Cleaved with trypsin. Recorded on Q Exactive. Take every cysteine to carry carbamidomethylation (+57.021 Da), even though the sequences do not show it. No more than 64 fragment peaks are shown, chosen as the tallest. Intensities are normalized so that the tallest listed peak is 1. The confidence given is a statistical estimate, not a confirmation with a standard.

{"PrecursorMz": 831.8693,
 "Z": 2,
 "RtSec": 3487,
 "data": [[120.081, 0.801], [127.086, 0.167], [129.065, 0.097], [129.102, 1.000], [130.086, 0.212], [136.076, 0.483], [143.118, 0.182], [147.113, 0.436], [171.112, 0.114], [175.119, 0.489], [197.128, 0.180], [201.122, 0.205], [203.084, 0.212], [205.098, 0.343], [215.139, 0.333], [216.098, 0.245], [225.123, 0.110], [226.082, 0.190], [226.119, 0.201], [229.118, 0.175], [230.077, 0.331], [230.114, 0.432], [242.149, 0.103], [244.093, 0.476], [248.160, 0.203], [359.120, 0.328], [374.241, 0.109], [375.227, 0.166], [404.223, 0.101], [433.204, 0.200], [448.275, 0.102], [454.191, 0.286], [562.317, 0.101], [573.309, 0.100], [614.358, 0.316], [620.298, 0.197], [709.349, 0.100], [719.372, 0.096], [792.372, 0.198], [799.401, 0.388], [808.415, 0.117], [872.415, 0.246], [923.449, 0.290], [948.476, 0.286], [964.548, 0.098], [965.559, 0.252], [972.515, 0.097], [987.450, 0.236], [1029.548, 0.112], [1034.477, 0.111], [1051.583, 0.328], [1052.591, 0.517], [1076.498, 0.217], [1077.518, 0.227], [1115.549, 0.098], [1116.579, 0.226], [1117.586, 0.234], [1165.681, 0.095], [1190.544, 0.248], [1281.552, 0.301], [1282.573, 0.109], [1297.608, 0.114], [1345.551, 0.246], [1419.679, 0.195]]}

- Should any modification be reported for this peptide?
  Yes. On the peptide: oxidation on M9.

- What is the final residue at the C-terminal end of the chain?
  The residue is lysine (K).

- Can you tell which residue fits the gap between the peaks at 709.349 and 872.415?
  They sit 163.066 apart, and that matches tyrosine (Y) (residue mass 163.063).

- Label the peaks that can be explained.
  129.102	y1-H2O+
120.081	imm F
136.076	imm Y
147.113	y1+
205.098	b2+
359.120	DDQ internal
1281.552	y11-CH4SO+
923.449	y8-CH4SO+
872.415	y7+
1345.551	y11+
987.450	y8+
130.086	y1-NH3+
248.160	y2+
433.204	b4+
808.415	y7-CH4SO+
448.275	y4+
562.317	y5+
709.349	y6+

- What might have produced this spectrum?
  FGIDDQDYM[Oxidation]NSLTK, firm, 99%

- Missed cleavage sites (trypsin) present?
  The peptide contains none.

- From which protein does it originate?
  1-phosphatidylinositol-5-phosphate 4-kinase (DPMN_063419, A0A9D4CAY5), residues 104 to 117 (other genes whose proteins hold it: 1).

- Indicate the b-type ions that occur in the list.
  b2 and b4.

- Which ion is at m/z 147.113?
  The ion y1+ accounts for m/z 147.113: the last residue (K), charge 1+.